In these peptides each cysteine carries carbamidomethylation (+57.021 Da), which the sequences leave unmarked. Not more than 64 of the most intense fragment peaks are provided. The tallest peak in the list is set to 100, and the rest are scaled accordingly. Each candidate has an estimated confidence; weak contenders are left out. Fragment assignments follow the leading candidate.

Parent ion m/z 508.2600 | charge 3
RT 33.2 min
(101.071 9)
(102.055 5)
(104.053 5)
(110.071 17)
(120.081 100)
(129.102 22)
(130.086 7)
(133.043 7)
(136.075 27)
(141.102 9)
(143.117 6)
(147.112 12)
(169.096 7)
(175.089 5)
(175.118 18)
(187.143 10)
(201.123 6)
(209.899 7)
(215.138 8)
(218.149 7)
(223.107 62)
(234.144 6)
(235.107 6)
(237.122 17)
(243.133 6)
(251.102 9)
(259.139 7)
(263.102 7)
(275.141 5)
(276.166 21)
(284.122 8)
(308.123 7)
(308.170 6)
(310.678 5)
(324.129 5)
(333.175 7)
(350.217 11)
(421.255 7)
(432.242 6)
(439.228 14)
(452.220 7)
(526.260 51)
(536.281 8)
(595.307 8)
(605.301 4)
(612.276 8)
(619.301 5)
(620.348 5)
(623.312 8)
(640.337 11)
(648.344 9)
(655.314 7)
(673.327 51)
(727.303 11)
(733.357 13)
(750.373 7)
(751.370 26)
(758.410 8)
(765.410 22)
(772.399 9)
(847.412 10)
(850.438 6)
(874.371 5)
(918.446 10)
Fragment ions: none
Peptide call: unidentified

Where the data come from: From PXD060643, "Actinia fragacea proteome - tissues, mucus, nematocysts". The sample comes from Actinia fragacea. Sample details: extract: SDT buffer protein extract, trypsin digest. The digest was prepared with trypsin. Which instrument? Q Exactive HF.